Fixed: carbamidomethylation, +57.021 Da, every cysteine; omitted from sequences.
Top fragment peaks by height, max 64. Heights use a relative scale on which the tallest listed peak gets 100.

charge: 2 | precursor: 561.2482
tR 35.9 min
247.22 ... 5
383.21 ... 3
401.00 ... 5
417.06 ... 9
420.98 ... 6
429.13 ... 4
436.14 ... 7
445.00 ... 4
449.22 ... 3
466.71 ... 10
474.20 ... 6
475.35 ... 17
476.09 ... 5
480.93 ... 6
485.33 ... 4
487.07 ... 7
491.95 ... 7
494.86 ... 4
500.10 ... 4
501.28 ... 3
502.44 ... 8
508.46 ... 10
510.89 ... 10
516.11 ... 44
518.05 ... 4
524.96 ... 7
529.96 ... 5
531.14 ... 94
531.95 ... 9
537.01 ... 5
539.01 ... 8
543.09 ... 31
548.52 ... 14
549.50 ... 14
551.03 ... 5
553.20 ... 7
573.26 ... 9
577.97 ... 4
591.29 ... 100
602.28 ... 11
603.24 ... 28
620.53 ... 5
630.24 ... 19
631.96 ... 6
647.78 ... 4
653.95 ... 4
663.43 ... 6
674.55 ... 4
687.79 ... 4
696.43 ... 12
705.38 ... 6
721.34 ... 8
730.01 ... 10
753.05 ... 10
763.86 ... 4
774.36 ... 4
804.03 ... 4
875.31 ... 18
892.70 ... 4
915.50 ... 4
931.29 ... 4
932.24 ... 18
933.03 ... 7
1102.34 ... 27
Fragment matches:
417.06  y5
531.14  y7
630.24  y8
420.98  b4
491.95  b5
591.29  b6
875.31  b10
932.24  b11
531.95  y7 isotope
Sequences that fit:
- SM[Oxidation]ADAVGGGLGGN	near certain
Chemical formula: C43H72N14O19S; Intensity explained: 38%; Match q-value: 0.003; From protein: Uncharacterized protein (NPIL_72661, A0A8X6MMH5); Location: 762-774; Observed mass: 1120.482 Da; Termini: one end was not made by the enzyme

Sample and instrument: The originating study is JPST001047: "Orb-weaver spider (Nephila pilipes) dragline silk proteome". In terms of species, the sample is from Nephila pilipes. Experimental condition: material: dragline silk. The proteins underwent trypsin digestion. The spectra were recorded on LTQ Orbitrap. MS2 resolution: low (0.5 m/z tolerance).